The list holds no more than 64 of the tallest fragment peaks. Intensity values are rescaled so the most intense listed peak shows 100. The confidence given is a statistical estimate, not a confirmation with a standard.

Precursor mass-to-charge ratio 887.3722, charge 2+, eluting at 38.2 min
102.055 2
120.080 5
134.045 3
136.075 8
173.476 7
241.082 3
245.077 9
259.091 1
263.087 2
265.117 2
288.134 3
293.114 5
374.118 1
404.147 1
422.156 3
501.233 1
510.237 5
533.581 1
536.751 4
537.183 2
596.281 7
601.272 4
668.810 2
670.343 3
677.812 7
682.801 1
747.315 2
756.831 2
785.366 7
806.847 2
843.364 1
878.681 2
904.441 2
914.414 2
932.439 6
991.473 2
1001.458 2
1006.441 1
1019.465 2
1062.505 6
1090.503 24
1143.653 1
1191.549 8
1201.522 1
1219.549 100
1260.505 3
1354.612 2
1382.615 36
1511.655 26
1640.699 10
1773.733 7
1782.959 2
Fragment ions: b11 = 1219.549, b12 = 1382.615, b13 = 1511.655, b10 = 1090.503, b14 = 1640.699, y2-18 = 245.077, imm(Y) = 136.075, a11 = 1191.549, parent = 1773.733, b7 = 785.366, b8 = 932.439, a10 = 1062.505, int. EY = 293.114, b9(2+) = 510.237, imm(F) = 120.080, b10-18(2+) = 536.751, b11-18(2+) = 601.272, int. EYE = 422.156, int. EE-18 = 241.082, b3-18 = 288.134, y1 = 134.045, b6 = 670.343, y10 = 1260.505, b9-18 = 1001.458, int. EY-28 = 265.117, a12 = 1354.612, b9 = 1019.465, a8 = 904.441, a9 = 991.473, y2 = 263.087, y4-18 = 537.183, imm(E) = 102.055, b12-18(2+) = 682.801, b9-18(2+) = 501.233, y3-18 = 374.118, int. EE = 259.091, int. EYE-18 = 404.147
Ranking:
  GTFAHRDFSAEYEED 0.99
Modifications: none; Formula: C77H104N20O29; Mass error: +1.1 ppm; Share of listed intensity explained: 89%; Bond coverage: 10 of 14; From protein: Apolipoprotein B-100 (APOB, P04114); Position in protein: 3947-3961; Organism: Homo sapiens

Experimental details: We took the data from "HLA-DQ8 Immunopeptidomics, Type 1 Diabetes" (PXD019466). The sample material stems from Homo sapiens. Sample details: material: B lymphoblastoid cells (EBV-transformed), HLA-DQ8 immunopurified peptides; extract: anti-HLA-DQ immunoaffinity, acid elution. The samples were not digested with a protease. Data were collected on Orbitrap Fusion.